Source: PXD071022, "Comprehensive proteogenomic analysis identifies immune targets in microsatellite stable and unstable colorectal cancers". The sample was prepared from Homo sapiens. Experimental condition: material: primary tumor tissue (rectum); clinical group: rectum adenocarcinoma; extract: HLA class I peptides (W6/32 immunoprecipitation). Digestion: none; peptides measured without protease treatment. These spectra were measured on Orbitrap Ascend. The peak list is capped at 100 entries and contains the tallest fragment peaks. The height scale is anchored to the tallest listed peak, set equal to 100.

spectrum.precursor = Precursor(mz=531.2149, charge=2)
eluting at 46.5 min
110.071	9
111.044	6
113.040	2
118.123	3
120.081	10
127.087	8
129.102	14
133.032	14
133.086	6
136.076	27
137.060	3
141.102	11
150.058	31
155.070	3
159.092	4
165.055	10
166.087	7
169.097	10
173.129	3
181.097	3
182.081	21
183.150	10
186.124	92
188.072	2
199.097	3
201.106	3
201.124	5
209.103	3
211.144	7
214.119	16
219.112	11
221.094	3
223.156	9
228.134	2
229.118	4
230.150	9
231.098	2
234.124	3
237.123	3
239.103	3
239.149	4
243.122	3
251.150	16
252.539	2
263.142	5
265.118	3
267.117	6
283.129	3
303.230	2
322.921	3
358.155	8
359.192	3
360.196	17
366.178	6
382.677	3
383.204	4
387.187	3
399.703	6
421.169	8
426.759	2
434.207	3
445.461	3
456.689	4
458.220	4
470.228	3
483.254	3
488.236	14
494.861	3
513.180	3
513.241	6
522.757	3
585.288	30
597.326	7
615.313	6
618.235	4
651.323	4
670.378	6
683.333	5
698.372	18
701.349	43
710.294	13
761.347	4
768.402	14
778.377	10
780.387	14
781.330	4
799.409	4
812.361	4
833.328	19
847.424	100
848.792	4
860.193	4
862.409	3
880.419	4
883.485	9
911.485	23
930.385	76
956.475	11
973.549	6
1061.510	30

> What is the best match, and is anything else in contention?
{"MPSQMEHAM": 0.99}

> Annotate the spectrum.
* 150.058 = y1
* 221.094 = y2
* 358.155 = y3
* 618.235 = y5
* 833.328 = y7
* 930.385 = y8
* 421.169 = b7++
* 456.689 = b8++
* 201.106 = a2
* 110.071 = immonium H
Apparently also in the isolation window: NVTKEEPLM (2+, m/z 530.77): b2 214.119, y2 263.142, y3 360.196, b6 701.349, y7 847.424, b8 911.485